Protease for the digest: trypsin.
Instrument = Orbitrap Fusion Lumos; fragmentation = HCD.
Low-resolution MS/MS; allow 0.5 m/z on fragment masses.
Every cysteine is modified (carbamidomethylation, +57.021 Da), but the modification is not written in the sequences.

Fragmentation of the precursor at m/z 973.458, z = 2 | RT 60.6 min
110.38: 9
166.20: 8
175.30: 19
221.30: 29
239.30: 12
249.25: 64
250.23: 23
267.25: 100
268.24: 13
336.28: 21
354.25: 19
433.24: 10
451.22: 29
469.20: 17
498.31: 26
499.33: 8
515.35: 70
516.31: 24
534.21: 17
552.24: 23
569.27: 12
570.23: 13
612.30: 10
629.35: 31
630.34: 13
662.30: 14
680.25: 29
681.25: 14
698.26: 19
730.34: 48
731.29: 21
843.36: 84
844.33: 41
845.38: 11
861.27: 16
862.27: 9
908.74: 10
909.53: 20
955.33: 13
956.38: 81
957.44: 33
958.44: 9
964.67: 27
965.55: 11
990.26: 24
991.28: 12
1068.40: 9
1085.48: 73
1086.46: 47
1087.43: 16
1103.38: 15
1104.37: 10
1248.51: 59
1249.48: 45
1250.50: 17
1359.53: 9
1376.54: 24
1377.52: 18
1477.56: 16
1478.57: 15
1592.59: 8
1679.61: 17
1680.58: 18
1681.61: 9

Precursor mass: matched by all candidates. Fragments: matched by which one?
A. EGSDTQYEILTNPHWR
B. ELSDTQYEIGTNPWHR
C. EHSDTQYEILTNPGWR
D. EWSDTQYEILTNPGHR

The answer is C. How many b and y ions does each candidate match? 3 for A, 3 for B, 22 for C and 3 for D.

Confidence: almost certain
Identified fragments: {"267.25": "b2", "843.36": "y7", "956.38": "y8", "1085.48": "y9", "515.35": "y4", "1248.51": "y10", "730.34": "y6", "1086.46": "y9 iso1", "1249.48": "y10 iso1", "844.33": "y7 iso1", "957.44": "y8 iso1", "629.35": "y5", "451.22": "b4-H2O", "680.25": "b6-H2O", "964.67": "precursor-H2O++", "516.31": "y4 iso1", "1376.54": "y11", "990.26": "b8", "552.24": "b5-H2O or b9++", "731.29": "y6 iso1", "698.26": "b6", "354.25": "b3", "1680.58": "y14 iso1", "1377.52": "y11 iso1", "469.20": "b4", "1679.61": "y14", "861.27": "b7", "1477.56": "y12", "1103.38": "b9", "1478.57": "y12 iso1", "570.23": "b5", "630.34": "y5 iso1", "991.28": "b8 iso1", "1104.37": "b9 iso1", "612.30": "y5-NH3", "1068.40": "y9-NH3", "1359.53": "y11-NH3", "862.27": "b7 iso1", "1592.59": "y13"}